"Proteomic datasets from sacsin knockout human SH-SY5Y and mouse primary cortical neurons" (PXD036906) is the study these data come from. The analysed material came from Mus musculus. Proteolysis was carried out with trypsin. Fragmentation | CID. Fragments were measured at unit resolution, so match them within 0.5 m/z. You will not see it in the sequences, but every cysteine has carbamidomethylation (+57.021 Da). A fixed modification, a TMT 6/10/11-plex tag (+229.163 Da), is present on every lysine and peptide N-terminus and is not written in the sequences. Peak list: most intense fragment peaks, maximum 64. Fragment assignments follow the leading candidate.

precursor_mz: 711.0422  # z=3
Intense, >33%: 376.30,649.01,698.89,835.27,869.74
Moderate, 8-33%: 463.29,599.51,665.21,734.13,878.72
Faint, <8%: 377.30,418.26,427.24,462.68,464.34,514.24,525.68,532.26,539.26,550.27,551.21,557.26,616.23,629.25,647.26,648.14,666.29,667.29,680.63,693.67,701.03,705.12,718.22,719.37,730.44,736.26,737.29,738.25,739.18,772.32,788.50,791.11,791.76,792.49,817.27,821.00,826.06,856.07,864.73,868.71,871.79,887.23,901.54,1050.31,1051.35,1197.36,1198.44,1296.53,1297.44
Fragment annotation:
y1 +K 376.30
y2 +S 463.29
y3 +S 550.27
y4 +D 665.21
y5 +A 736.26
y6 +V 835.27
b7 2+ 599.51
b8 +V 1296.53
b8 2+ 649.01
b10 2+ +VA 734.13
b13 2+ +DSS 878.72
y4-H2O 647.26
y5-H2O 718.22
b12-H2O 2+ 826.06
b13-H2O 2+ 869.74
precursor-H2O 3+ 705.12
y1 isotope 377.30
y2 isotope 464.34
y3 isotope 551.21
y4-H2O isotope 648.14
y4 isotope 666.29
y5-H2O isotope 719.37
y5 isotope 737.29
Best match: IEDNWYFVVADSSK (secure)
Calculated monoisotopic mass: 2130.1039 Da
Precursor mass error: +0.4 ppm
Explained intensity: 66%
Backbone bonds with an ion: 7 of 13
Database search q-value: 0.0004
From protein: Leucine-rich glioma-inactivated protein 1 (Lgi1, Q9JIA1)
Residues: 340-353
Protein's organism: Mus musculus
Order not shown by the fragments: I1-F7